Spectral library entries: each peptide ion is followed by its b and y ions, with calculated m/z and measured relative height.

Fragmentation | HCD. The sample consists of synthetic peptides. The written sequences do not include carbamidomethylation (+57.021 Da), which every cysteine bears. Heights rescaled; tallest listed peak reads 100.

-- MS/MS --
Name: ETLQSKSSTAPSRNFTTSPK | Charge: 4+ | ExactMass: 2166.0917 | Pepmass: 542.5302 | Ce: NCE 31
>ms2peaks
147.113	2.0 "y1"
231.098	3.0 "b2"
244.166	16.0 "y2"
331.198	4.0 "y3"
378.868	17.0 "y10+++"
432.245	3.0 "y4"
519.272	6.0 "y9++"
533.293	2.0 "y5"
536.950	3.0 "y15+++"
565.960	11.0 "y16+++"
567.799	100.0 "y10++"
603.317	50.0 "y11++"
608.646	7.0 "y17+++"
609.304	3.0 "b12++"
646.341	14.0 "y18+++"
653.841	13.0 "y12++"
674.336	1.0 "b19+++"
680.024	4.0 "y19+++"
680.361	5.0 "y6"
697.357	9.0 "y13++"
740.873	23.0 "y14++"
804.921	3.0 "y15++"
848.437	6.0 "y16++"
962.479	1.0 "b9"

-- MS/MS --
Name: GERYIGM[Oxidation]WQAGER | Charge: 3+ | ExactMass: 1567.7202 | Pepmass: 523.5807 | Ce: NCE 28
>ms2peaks
175.119	8.0 "y1"
187.071	2.0 "b2"
280.643	1.0 "y5++"
343.172	4.0 "b3"
361.183	31.0 "y3"
373.683	6.0 "y6++"
412.192	6.0 "b7++"
432.220	100.0 "y4"
447.200	3.0 "y7++"
505.232	9.0 "b8++"
506.236	6.0 "b4"
560.279	46.0 "y5"
569.261	6.0 "b9++"
604.779	4.0 "b10++"
619.320	17.0 "b5"
676.341	24.0 "b6"
691.835	4.0 "y11++"
746.358	37.0 "y6"
823.377	53.0 "b7"
950.415	3.0 "y8"
1009.456	11.0 "b8"

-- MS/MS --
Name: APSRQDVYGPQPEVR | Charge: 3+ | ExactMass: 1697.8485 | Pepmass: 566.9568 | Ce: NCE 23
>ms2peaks
169.097	2.0 "b2"
175.119	4.0 "y1"
250.645	11.0 "y4++"
274.187	10.0 "y2"
328.162	14.0 "b6++"
363.201	89.0 "y6++"
377.696	29.0 "b7++"
391.711	52.0 "y7++"
403.230	2.0 "y3"
459.227	21.0 "b8++"
473.243	30.0 "y8++"
487.738	28.0 "b9++"
500.283	100.0 "y4"
522.777	1.0 "y9++"
536.265	5.0 "b10++"
600.294	27.0 "b11++"
628.341	10.0 "y5"
655.316	13.0 "b6"
713.341	2.0 "b13++"
725.394	50.0 "y6"
754.384	44.0 "b7"
765.887	10.0 "y13++"
782.416	56.0 "y7"
814.413	4.0 "y14++"
917.448	38.0 "b8"
945.479	23.0 "y8"
974.469	41.0 "b9"
1199.580	3.0 "b11"

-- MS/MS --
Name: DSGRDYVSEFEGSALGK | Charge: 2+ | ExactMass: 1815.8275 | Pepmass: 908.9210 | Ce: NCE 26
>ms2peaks
147.113	6.0 "y1"
204.134	31.0 "y2"
317.218	19.0 "y3"
388.255	10.0 "y4"
416.189	3.0 "b4"
475.287	5.0 "y5"
531.216	8.0 "b5"
532.309	20.0 "y6"
578.749	1.0 "b10++"
643.270	4.0 "b11++"
661.352	7.0 "y7"
671.781	6.0 "b12++"
694.279	4.0 "b6"
715.297	4.0 "b13++"
750.815	6.0 "b14++"
793.348	18.0 "b7"
807.358	4.0 "b15++"
807.892	8.0 "y15++"
808.420	12.0 "y8"
851.408	100.0 "y16++"
880.380	7.0 "b8"
937.463	5.0 "y9"
1009.422	14.0 "b9"
1024.495	15.0 "y10"
1123.563	3.0 "y11"
1156.491	9.0 "b10"
1285.533	16.0 "b11"
1342.555	4.0 "b12"
1401.653	3.0 "y13"
1429.587	5.0 "b13"
1500.624	14.0 "b14"
1613.708	17.0 "b15"
1670.729	4.0 "b16"

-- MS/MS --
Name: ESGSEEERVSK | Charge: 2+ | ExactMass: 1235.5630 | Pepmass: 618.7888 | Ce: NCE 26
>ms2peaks
147.113	32.0 "y1"
217.082	12.0 "b2"
234.145	50.0 "y2"
361.135	7.0 "b4"
482.241	27.0 "y8++"
489.314	29.0 "y4"
510.751	56.0 "y9++"
554.267	100.0 "y10++"
747.400	34.0 "y6"
748.263	8.0 "b7"
876.442	29.0 "y7"
1003.433	30.0 "b9"
1020.496	35.0 "y9"
1090.465	39.0 "b10"

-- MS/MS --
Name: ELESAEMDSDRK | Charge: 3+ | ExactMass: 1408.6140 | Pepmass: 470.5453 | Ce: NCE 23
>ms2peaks
147.113	3.0 "y1"
243.134	6.0 "b2"
303.214	6.0 "y2"
310.654	2.0 "y5++"
376.174	13.0 "y6++"
440.695	17.0 "y7++"
459.209	3.0 "b4"
476.214	32.0 "y8++"
505.273	3.0 "y4"
519.730	100.0 "y9++"
584.251	82.0 "y10++"
620.300	8.0 "y5"
640.793	2.0 "y11++"
751.340	6.0 "y6"
880.383	2.0 "y7"

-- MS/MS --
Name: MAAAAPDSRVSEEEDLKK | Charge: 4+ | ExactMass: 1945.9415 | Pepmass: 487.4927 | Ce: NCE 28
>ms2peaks
147.113	6.0 "y1"
194.650	1.0 "y3++"
203.085	24.0 "b2"
252.163	1.0 "y4++"
274.122	10.0 "b3"
275.208	4.0 "y2"
345.159	4.0 "b4"
388.292	8.0 "y3"
416.196	3.0 "b5"
440.565	13.0 "y11+++"
503.319	4.0 "y4"
511.258	81.0 "y13+++"
534.937	19.0 "y14+++"
558.616	1.0 "y15+++"
582.295	3.0 "y16+++"
632.361	4.0 "y5"
660.344	23.0 "y11++"
717.857	15.0 "y12++"
761.404	3.0 "y6"
766.384	100.0 "y13++"
801.902	32.0 "y14++"
837.421	26.0 "y15++"
872.939	3.0 "y16++"

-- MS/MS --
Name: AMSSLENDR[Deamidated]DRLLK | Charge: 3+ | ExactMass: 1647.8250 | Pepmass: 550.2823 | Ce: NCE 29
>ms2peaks
147.113	4.0 "y1"
203.085	13.0 "b2"
260.197	2.0 "y2"
290.117	2.0 "b3"
515.786	3.0 "y8++"
529.382	4.0 "y4"
580.307	7.0 "y9++"
636.849	10.0 "y10++"
644.409	3.0 "y5"
680.365	15.0 "y11++"
723.881	100.0 "y12++"
789.401	7.0 "y13++"
801.494	2.0 "y6"
1030.564	3.0 "y8"
1159.607	2.0 "y9"

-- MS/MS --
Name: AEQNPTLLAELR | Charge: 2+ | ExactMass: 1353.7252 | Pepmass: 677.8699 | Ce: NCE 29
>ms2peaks
175.119	2.0 "y1"
201.087	9.0 "b2"
288.203	8.0 "y2"
329.146	14.0 "b3"
417.246	6.0 "y3"
443.188	10.0 "b4"
456.779	13.0 "y8++"
488.283	15.0 "y4"
577.830	3.0 "y10++"
601.367	22.0 "y5"
714.451	6.0 "y6"
815.499	7.0 "y7"
912.551	100.0 "y8"
1026.594	35.0 "y9"
1154.653	7.0 "y10"

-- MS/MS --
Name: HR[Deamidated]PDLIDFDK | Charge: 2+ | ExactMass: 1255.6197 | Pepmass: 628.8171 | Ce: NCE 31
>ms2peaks
147.113	8.0 "y1"
262.140	9.0 "y2"
295.151	28.0 "b2"
409.208	14.0 "y3"
481.745	5.0 "y8++"
507.231	1.0 "b4"
524.235	15.0 "y4"
560.288	2.0 "y9++"
620.315	24.0 "b5"
637.319	4.0 "y5"
733.399	1.0 "b6"
750.403	10.0 "y6"
848.426	4.0 "b7"
865.430	3.0 "y7"
962.483	100.0 "y8"
1110.521	1.0 "b9"